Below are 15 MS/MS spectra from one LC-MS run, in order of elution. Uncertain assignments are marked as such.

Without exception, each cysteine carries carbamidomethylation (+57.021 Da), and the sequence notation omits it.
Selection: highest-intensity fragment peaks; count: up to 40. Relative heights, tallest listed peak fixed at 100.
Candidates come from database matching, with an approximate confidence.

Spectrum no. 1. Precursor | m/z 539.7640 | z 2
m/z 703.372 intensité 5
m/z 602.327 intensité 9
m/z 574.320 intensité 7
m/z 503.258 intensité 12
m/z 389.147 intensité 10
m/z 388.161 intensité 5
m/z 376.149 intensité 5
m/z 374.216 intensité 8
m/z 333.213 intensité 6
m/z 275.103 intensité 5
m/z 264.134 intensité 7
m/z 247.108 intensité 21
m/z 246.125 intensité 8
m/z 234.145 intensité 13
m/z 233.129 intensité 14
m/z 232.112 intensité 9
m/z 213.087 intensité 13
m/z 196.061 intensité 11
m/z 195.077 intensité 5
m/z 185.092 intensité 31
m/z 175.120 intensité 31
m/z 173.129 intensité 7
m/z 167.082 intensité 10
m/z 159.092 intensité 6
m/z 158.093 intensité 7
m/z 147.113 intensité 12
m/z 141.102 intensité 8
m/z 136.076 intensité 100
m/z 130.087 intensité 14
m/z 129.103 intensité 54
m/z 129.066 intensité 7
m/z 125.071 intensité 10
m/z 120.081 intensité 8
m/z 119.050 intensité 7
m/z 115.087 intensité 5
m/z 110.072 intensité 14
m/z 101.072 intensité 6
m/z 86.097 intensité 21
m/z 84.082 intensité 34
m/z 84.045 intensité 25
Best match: DPYTVEQAR (very strong)
Precursor mass error: +4.0 ppm
Order not fixed by the main ion series: D1-P2, Q7-A8
Fragment ions: imm. E-H2O 84.045 | imm. Q 101.072 | imm. Y 136.076 | y1-NH3 158.093 | y1 175.120 | a2 185.092 | b2-H2O 195.077 | b2 213.087 | y3 374.216 | b3 376.149 | y4 503.258 | y5 602.327 | y6 703.372

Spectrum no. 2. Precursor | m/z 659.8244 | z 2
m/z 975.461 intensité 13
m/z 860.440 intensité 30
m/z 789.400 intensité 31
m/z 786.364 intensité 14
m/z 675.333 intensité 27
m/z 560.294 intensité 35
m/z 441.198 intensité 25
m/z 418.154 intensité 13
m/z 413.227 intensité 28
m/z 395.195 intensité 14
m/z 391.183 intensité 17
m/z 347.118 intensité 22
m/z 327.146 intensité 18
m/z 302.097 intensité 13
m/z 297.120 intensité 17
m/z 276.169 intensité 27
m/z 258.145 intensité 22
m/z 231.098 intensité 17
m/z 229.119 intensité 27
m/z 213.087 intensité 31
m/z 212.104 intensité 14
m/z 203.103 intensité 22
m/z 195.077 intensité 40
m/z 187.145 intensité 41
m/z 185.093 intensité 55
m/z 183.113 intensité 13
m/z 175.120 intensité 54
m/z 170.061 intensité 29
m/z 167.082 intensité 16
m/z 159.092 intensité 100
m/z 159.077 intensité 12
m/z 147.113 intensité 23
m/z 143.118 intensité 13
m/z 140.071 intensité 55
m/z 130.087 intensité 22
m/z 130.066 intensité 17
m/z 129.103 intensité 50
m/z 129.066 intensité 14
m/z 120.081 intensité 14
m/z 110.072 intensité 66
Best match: ETLDAQTFHTR (very strong)
Precursor mass error: +2.2 ppm
Order not fixed by the main ion series: E1-T2, Q6-T7
Fragment ions: imm. H 110.072 | imm. F 120.081 | y1 175.120 | a2 203.103 | b2-H2O 213.087 | b2 231.098 | y2 276.169 | y3 413.227 | b4-H2O 441.198 | y4 560.294 | y6 789.400 | y7 860.440 | y8 975.461

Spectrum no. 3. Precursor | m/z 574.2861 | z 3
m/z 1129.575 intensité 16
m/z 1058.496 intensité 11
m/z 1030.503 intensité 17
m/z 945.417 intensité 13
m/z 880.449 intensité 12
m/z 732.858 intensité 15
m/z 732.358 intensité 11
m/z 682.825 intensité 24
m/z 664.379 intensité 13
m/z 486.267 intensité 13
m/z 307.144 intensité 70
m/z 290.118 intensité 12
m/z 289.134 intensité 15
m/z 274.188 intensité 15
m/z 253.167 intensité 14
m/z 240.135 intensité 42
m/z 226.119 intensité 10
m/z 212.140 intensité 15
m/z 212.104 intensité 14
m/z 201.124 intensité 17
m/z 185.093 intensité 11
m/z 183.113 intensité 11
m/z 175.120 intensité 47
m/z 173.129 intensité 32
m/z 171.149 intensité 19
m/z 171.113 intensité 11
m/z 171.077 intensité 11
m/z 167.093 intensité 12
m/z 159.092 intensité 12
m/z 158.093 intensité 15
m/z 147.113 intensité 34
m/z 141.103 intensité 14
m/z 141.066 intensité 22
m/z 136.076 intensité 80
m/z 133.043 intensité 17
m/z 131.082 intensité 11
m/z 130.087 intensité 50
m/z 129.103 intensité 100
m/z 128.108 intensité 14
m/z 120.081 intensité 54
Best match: GTVVTNDRWGAGSICK (strong)
Precursor mass error: +0.1 ppm
Order not fixed by the main ion series: G1-V3, T5-I14
Fragment ions: y1-H2O 129.103 | y1-NH3 130.087 | a2 131.082 | imm. C(cam) 133.043 | b2-H2O 141.066 | y1 147.113 | imm. W 159.092 | b3-H2O 240.135 | y2-H2O 289.134 | y2-NH3 290.118 | y2 307.144 | y12++ 682.825 | y13++ 732.358 | y13++ isotope 732.858

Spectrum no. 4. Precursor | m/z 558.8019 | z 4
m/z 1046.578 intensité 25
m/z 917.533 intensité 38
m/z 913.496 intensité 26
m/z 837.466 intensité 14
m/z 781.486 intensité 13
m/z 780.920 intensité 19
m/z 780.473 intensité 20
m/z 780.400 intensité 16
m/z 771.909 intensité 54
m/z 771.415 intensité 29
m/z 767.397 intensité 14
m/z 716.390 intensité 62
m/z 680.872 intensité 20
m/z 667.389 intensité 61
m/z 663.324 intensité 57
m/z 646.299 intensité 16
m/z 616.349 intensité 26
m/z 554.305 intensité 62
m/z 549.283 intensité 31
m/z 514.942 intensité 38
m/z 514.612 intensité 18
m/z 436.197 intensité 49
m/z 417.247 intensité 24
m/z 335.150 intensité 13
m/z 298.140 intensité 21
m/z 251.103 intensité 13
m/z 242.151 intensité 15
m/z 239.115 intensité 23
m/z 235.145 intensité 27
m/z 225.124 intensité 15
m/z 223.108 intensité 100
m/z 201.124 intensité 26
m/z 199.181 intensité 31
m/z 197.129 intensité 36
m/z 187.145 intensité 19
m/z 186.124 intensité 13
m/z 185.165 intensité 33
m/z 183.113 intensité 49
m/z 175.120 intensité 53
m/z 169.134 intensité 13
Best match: (pyro)-QVSYVIQAEGKEHIIHLER (very strong)
Precursor mass error: +3.9 ppm
Order not fixed by the main ion series: Q1-S3, Y4-Q7, G10-K11, L17-E18
Fragment ions: y1 175.120 | a2 183.113 | int GK 186.124 | int SY-CO 223.108 | int IQ 242.151 | int SY 251.103 | b3 298.140 | y3 417.247 | y4 554.305 | y10++ 616.349 | y5 667.389 | y11++ 680.872 | y12++ 716.390 | y13-H2O++ 771.415 | y13-NH3++ 771.909 | y6 780.473 | y7 917.533 | y8 1046.578

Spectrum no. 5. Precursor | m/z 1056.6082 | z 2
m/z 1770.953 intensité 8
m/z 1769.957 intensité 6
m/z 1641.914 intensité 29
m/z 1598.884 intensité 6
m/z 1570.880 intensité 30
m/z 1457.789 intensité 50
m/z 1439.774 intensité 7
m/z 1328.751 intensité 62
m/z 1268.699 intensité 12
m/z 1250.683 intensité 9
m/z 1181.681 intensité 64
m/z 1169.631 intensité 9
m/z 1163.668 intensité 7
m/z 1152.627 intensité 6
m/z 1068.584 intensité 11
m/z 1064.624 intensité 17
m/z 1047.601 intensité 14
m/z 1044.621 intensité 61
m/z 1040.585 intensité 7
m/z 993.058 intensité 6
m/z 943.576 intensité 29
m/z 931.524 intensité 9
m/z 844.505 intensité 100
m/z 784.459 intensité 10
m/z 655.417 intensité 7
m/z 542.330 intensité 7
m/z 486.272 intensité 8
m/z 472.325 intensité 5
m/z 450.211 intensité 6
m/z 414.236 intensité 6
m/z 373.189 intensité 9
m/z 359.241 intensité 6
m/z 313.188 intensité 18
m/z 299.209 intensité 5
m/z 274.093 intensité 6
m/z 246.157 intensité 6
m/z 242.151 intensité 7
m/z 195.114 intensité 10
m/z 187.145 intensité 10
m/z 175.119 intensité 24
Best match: KTLQALEFHTVPFQLLAR (very strong)
Precursor mass error: +6.0 ppm
Order not fixed by the main ion series: K1-L3, P12-Q14
Fragment ions: y1 175.119 | int LQ 242.151 | y2 246.157 | int LQA 313.188 | y3 359.241 | int PFQ 373.189 | int TLQA 414.236 | y4 472.325 | int PFQL 486.272 | b5 542.330 | b6 655.417 | b7 784.459 | y7 844.505 | b8 931.524 | y8 943.576 | a9 1040.585 | y9 1044.621 | p-H2O++ 1047.601 | b9 1068.584 | y10-H2O 1163.668 | b10 1169.631 | y10 1181.681 | b11-H2O 1250.683 | b11 1268.699 | y11 1328.751 | y12-H2O 1439.774 | y12 1457.789 | y13 1570.880 | y14 1641.914 | y15 1769.957 | y15 isotope 1770.953

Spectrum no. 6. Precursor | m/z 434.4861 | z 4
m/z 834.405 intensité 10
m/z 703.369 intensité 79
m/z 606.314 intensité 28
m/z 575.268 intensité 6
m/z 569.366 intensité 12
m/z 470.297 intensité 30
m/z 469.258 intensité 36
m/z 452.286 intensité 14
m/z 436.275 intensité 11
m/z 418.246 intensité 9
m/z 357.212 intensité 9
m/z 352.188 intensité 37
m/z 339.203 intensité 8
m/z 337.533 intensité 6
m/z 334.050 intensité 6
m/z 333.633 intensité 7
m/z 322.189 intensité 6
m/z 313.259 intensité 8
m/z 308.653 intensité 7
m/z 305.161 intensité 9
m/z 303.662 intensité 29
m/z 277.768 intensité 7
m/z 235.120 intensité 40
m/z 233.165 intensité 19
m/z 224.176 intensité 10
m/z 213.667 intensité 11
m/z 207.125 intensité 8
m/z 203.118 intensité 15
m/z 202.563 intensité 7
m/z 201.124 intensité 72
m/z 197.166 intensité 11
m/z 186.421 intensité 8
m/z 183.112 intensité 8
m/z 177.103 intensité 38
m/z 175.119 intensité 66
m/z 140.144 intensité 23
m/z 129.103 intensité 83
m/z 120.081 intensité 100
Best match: DLKLVQGFMPHFFR (very strong)
Precursor mass error: +4.4 ppm
Order not fixed by the main ion series: D1-K3, Q6-F8
Fragment ions: imm. F 120.081 | y1 175.119 | a2 201.124 | int PH-CO 207.125 | int PH 235.120 | y4++ 303.662 | y2-NH3 305.161 | y2 322.189 | b3-H2O 339.203 | y5++ 352.188 | b3 357.212 | b4-H2O 452.286 | y3 469.258 | b4 470.297 | b5 569.366 | y9-NH3++ 575.268 | y4 606.314 | y5 703.369 | y6 834.405

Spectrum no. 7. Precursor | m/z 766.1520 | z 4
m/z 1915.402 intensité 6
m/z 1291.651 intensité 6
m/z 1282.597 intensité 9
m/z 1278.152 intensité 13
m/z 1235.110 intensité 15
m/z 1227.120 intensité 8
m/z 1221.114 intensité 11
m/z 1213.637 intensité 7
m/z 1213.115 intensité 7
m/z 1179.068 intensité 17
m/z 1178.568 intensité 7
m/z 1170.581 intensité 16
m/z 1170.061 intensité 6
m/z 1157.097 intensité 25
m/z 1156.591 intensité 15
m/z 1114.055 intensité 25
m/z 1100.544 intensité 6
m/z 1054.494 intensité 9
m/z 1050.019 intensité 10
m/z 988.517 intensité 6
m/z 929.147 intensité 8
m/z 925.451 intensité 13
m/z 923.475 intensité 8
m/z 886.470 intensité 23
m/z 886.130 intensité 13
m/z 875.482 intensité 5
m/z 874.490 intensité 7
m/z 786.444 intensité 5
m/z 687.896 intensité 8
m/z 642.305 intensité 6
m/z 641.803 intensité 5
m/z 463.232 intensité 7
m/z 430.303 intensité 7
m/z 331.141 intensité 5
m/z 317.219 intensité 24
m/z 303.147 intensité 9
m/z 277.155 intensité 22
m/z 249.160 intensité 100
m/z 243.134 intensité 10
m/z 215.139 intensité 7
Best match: YLEPERWQLDLEDLYRPTWQLLGK (weak)
Fragment ions: a2 249.160 | b2 277.155 | y3 317.219 | y4 430.303 | y11++ 687.896 | y21+++ 886.130 | y21+++ isotope 886.470 | y22+++ 929.147 | b17-NH3++ 1100.544

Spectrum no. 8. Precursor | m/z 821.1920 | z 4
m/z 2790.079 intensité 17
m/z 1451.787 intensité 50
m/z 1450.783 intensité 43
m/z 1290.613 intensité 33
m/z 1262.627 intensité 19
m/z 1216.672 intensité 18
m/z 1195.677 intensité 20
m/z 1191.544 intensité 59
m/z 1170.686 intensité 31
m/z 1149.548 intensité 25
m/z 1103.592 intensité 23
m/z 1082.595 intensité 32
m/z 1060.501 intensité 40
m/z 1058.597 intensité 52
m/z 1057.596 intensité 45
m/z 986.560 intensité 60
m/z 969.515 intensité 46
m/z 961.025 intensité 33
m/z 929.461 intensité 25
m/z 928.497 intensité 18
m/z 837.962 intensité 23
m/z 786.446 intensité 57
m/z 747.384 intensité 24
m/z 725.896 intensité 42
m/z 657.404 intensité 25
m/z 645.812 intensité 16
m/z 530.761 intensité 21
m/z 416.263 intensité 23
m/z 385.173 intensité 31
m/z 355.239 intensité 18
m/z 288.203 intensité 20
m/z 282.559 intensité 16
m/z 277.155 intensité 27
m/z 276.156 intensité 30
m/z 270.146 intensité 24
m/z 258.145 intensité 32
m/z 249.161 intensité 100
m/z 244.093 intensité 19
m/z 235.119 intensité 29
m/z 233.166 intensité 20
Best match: DSLSVNEFKELVTQQLPHLLKDVGSLDEK (strong)
Precursor mass error: +6.0 ppm
Order not fixed by the main ion series: D1-F8, K9-E10, T13-L16, P17-H18, L20-D22, V23-D27, E28-K29
Fragment ions: y2-H2O 258.145 | y2 276.156 | b4-H2O 385.173 | y13++ 725.896 | y7 747.384 | y15-NH3++ 837.962 | y17++ 961.025 | y19-NH3++ 1058.597 | y10 1103.592 | b10 1149.548 | y21++ 1195.677 | y11 1216.672 | b11 1262.627 | y13 1450.783 | y13 isotope 1451.787
Looks chimeric with: NTVSREELMMVLASLEQLQIR [z=3] - y2 288.203 | y3 416.263 | y5 657.404 | y6 786.446 | y8 986.560 | y9 1057.596 | y10 1170.686 | b10 1191.544 | b11 1290.613

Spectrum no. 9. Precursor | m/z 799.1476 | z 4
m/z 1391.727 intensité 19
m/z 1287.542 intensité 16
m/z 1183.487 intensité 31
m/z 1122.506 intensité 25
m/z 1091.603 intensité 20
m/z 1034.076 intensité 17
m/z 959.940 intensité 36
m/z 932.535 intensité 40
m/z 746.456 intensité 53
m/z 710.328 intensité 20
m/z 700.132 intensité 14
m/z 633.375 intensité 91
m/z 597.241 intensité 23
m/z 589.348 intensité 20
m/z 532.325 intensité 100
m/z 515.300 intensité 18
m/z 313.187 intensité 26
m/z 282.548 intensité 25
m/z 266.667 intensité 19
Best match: LCAHLDCTPDIWALHNWSAWLTPFLR (weak)
Fragment ions: y4++ 266.667 | y4-NH3 515.300 | y4 532.325 | y5 633.375 | b6 710.328 | y6 746.456 | y7 932.535 | b19-H2O++ 1122.506 | b10 1183.487

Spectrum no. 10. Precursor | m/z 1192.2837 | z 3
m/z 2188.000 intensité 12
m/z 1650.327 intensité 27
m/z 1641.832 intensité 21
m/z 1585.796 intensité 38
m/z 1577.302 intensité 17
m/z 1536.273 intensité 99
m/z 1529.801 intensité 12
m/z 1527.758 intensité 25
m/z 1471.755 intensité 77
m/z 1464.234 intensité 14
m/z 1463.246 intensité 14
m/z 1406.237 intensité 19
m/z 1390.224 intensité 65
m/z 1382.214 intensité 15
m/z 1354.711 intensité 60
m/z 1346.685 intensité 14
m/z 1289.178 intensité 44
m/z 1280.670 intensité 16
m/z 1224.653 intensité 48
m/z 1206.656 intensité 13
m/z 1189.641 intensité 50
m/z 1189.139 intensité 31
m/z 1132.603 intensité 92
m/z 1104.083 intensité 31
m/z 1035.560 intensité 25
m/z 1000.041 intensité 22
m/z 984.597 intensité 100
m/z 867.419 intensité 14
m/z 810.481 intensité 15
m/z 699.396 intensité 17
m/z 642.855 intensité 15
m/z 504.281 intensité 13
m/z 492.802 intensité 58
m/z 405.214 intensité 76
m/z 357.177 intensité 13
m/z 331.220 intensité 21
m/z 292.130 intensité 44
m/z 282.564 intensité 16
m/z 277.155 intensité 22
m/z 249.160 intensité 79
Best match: LYQVEYAMEAIGHAGTCLGILANDGVLLAAERR (very strong)
Precursor mass error: +6.2 ppm
Order not fixed by the main ion series: L1-Y2, G15-I20, A22-D24, G25-E31
Fragment ions: a2 249.160 | b2 277.155 | int YQ 292.130 | y2 331.220 | int QVE 357.177 | b3 405.214 | y9++ 492.802 | b4 504.281 | y12++ 642.855 | y13++ 699.396 | b7 867.419 | y9 984.597 | y19++ 1000.041 | y20++ 1035.560 | y21++ 1104.083 | y22++ 1132.603 | y23++ 1189.139 | y23++ isotope 1189.641 | y24++ 1224.653 | y25-NH3++ 1280.670 | y25++ 1289.178 | y26++ 1354.711 | y27++ 1390.224 | y28-NH3++ 1463.246 | y28++ 1471.755 | y29-NH3++ 1527.758 | y29++ 1536.273 | y30-NH3++ 1577.302 | y30++ 1585.796

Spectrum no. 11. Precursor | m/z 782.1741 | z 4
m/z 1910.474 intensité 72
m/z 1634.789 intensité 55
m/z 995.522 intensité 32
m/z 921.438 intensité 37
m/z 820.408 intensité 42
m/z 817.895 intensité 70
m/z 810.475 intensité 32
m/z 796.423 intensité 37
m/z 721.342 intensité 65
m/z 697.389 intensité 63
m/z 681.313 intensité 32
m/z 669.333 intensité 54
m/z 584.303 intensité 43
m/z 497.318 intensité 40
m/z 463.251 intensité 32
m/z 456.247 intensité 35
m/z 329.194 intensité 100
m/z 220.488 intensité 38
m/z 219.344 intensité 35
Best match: ALEAAQIIIDVLQLPMSKEELVEESQTK (strong)
Precursor mass error: +3.1 ppm
Order not fixed by the main ion series: A1-A5, I9-L14, P15-L21, S25-K28
Fragment ions: b5 456.247 | y4 463.251 | b6 584.303 | b7 697.389 | y6 721.342 | b8 810.475 | y14++ 817.895 | y7 820.408 | y14 1634.789

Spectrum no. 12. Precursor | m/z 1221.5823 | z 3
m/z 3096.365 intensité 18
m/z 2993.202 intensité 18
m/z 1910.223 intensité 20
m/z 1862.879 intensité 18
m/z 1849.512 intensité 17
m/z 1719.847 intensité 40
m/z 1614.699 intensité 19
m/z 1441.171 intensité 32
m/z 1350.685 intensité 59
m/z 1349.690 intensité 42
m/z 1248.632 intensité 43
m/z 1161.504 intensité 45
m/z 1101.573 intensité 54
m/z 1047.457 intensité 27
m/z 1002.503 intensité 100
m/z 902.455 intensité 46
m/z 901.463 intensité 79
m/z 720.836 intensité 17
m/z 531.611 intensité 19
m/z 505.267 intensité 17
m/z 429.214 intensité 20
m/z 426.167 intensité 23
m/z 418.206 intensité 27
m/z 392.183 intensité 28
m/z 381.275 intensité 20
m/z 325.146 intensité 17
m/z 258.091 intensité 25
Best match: YDLLFMPPSFPFGGMENPCLTFVTPCLLAGDR (strong)
Precursor mass error: +3.6 ppm
Order not fixed by the main ion series: Y1-L3, F5-N17, P18-L20, P25-L28, A29-R32
Fragment ions: int PC 258.091 | b3 392.183 | y4 418.206 | int PPSF 429.214 | b4 505.267 | y8 901.463 | y9 1002.503 | y10 1101.573 | y11 1248.632 | y12 1349.690 | y12 isotope 1350.685 | y15 1719.847

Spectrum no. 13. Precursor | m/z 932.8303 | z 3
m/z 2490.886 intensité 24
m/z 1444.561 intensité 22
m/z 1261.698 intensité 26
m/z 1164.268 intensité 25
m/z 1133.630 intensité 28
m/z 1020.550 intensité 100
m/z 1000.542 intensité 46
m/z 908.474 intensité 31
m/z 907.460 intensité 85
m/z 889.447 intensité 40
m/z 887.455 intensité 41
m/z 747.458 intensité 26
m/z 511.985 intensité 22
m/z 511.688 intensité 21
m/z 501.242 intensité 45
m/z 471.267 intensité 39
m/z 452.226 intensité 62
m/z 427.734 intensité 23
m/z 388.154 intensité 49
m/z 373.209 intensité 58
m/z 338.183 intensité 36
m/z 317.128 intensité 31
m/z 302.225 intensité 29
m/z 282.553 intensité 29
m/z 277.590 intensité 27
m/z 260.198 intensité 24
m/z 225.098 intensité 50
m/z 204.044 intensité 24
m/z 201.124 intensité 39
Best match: SHINPTGTVLLQLENTMQMSLKDLL (strong)
Precursor mass error: +4.6 ppm
Order not fixed by the main ion series: S1-H2, P5-V9, L13-L25
Fragment ions: b2 225.098 | b3 338.183 | b4 452.226 | b9-H2O 889.447 | b9 907.460 | b10 1020.550 | b11 1133.630 | b12 1261.698

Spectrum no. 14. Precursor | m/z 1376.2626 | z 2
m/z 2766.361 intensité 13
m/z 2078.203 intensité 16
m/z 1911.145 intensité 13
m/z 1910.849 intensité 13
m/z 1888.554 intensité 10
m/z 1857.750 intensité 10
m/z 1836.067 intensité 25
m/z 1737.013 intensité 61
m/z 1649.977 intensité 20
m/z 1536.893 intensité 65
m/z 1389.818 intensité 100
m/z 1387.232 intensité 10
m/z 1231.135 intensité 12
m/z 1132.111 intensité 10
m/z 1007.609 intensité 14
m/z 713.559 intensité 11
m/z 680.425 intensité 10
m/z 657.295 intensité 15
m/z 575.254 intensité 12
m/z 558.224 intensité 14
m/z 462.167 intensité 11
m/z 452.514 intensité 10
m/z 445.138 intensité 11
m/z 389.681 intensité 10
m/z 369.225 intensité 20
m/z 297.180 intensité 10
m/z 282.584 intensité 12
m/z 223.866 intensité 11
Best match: QSMDLVELVSLFPTLAGLAGLQVPPR (strong)
Precursor mass error: +2.4 ppm
Order not fixed by the main ion series: Q1-D4, E7-L8, P13-A16, G17-V23, P24-R26
Fragment ions: y3 369.225 | b4-NH3 445.138 | b4 462.167 | b5-NH3 558.224 | b5 575.254 | b6-NH3 657.295 | y10 1007.609 | y14 1389.818 | y15 1536.893 | y16 1649.977 | y17 1737.013 | y18 1836.067 | y20 2078.203

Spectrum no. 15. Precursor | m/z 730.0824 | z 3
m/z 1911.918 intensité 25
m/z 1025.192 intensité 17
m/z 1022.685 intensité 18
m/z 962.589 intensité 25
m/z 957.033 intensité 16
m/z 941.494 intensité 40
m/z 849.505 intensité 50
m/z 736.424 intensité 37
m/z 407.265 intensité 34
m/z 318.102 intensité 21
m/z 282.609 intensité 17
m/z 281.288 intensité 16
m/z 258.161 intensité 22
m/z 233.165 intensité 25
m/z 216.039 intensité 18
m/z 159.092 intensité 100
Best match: LSIQTDSPVWVILSEIFLK (strong)
Precursor mass error: +2.9 ppm
Order not fixed by the main ion series: L1-V9, W10-V11, S14-I16, F17-K19
Fragment ions: imm. W 159.092 | y3 407.265 | y6 736.424 | y7 849.505 | b9 941.494 | y8 962.589

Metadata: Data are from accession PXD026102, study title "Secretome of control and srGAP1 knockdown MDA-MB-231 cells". Taxon: Homo sapiens. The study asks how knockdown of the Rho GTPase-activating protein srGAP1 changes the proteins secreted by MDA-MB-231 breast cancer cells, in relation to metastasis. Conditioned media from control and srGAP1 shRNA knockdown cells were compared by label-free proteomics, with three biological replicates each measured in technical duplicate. Recorded for this sample: strain: MDA-MB-231; material: conditioned medium (secretome); health: breast cancer; time: 48 h conditioning. Proteins were cut into peptides with trypsin. MS used: Q Exactive HF.